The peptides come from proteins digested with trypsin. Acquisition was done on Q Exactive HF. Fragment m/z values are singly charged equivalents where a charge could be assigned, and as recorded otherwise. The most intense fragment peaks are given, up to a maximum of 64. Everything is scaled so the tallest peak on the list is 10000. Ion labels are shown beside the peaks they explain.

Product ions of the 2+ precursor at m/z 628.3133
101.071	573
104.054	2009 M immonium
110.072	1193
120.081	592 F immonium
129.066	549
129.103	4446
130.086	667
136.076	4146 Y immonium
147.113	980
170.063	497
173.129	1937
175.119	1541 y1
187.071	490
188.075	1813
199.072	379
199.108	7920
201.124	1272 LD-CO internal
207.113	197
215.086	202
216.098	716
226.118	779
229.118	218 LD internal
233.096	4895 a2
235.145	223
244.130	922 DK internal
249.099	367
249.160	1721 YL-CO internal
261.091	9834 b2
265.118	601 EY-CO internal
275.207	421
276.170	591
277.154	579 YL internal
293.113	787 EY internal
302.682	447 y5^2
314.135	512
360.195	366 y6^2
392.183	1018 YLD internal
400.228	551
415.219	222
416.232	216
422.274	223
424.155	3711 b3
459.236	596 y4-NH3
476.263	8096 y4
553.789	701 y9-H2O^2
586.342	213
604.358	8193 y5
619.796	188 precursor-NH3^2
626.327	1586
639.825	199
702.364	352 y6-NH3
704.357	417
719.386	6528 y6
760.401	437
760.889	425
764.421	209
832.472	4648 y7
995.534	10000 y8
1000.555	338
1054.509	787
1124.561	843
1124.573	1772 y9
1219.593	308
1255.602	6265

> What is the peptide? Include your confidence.
MEYLDKPGFR [99%]

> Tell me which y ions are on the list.
y1, y4, y5, y6, y7, y8 and y9.